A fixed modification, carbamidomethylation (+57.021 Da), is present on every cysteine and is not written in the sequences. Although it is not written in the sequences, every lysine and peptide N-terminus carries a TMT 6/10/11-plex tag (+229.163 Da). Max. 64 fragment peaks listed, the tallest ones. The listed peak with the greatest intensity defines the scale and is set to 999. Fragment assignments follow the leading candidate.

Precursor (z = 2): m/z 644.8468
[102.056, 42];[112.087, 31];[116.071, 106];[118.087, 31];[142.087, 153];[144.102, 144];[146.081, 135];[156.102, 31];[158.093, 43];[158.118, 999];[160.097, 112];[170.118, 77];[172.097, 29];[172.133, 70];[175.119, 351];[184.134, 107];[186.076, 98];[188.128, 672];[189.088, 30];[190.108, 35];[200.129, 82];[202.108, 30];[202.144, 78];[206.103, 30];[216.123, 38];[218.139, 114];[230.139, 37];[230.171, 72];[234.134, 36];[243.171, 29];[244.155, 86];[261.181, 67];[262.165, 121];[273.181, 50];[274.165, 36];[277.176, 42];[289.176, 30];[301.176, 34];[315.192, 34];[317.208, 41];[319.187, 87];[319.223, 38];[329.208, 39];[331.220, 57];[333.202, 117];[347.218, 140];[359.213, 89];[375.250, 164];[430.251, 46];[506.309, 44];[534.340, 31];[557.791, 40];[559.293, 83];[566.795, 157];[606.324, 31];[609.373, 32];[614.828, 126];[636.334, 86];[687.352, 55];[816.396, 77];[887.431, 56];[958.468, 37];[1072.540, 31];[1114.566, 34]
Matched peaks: 175.119 y1, 331.220 y2, 359.213 b1, 430.251 b2, 559.293 b3, 687.352 b4, 816.396 b5, 887.431 b6, 958.468 b7, 1114.566 b8, 557.791 b8++, 158.093 y1-NH3, 636.334 precursor-NH3++, 102.056 E immonium, 112.087 R-NH3 immonium, 230.171 tag ion
Candidate: EAEQEAARR (near certain)
PTMs: only the fixed ones
Calculated mass: 1287.6734 Da
Matched intensity: 20%
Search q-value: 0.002
Protein's organism: Mus musculus

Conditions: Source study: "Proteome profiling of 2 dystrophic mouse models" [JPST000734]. Sample source (organism): Mus musculus. Digestion of the proteins employed trypsin. MS/MS on Q Exactive, fragmentation by HCD.